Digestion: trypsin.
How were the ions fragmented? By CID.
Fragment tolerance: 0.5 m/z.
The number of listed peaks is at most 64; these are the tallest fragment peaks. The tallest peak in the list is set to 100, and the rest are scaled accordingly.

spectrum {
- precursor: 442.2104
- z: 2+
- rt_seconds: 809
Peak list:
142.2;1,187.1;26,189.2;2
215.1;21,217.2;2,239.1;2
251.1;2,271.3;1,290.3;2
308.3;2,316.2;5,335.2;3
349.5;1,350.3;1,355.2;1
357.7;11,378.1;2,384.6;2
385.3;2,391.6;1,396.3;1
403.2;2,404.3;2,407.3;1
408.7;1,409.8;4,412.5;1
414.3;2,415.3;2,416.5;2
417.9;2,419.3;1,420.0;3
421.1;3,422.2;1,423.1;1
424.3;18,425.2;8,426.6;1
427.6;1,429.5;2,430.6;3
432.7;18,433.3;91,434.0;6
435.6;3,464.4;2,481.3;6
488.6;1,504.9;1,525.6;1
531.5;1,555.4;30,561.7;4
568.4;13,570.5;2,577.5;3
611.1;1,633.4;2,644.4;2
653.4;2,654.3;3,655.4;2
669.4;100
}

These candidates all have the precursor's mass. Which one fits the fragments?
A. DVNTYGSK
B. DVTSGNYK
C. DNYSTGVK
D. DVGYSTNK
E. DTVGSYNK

B
Matching the b and y ions to the spectrum gives 6 for A, 9 for B, 3 for C, 5 for D and 5 for E.

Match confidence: 98%
Assignments: 424.3 y3, 481.3 y4, 568.4 y5, 669.4 y6, 335.2 y6^2+, 215.1 b2, 316.2 b3, 187.1 a2, 433.3 precursor-H2O^2+